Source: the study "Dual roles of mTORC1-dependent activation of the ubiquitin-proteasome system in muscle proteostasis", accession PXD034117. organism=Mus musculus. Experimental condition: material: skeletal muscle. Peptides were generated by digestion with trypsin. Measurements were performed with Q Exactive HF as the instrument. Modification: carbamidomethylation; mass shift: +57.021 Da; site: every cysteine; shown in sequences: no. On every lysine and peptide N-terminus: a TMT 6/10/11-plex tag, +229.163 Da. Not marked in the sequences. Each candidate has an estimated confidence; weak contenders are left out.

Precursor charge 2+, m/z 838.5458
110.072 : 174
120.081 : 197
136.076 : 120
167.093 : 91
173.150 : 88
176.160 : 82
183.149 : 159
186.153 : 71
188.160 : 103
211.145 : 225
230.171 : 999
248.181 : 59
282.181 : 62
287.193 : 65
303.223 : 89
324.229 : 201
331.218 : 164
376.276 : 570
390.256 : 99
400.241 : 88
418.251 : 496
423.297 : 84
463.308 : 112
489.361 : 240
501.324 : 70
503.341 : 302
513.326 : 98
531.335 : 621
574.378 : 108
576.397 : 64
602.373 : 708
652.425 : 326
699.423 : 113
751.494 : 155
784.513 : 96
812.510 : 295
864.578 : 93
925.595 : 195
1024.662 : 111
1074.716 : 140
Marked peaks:
- y1 +K, 376.28
- y2 +I, 489.36
- y3 +Y, 652.43
- y4 +V, 751.49
- y5 +I, 864.58
- y7 +PI, 1074.72
- b1 +T, 331.22
- b2 +S, 418.25
- b3 +L, 531.34
- b4 +A, 602.37
- b5 +P, 699.42
- b6 +I, 812.51
- b7 +I, 925.60
- b8 +V, 1024.66
- b2-H2O, 400.24
- b3-H2O, 513.33
- a1, 303.22
- a2, 390.26
- a3, 503.34
- a4, 574.38
- a6, 784.51
- int. PI-CO, 183.15
- int. PI, 211.15
- int. LAP, 282.18
- int. PII, 324.23
- int. PIIV, 423.30
- imm Y, 136.08
- cleaved tag, 230.17
Sequences that fit:
#1 TSLAPIIVYIK (confidence 0.99)
Mods: only the fixed ones | Calculated mass: 1675.0690 Da | Precursor mass error: +4.8 ppm | Matched intensity: 86% | Backbone bonds with an ion: 10 of 10 | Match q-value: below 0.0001 | Protein: Voltage-dependent L-type calcium channel subunit beta-1 (Cacnb1, Q8R3Z5) | Protein positions: 335-345 | Species: Mus musculus | Precursor neutral mass: 1675.077 Da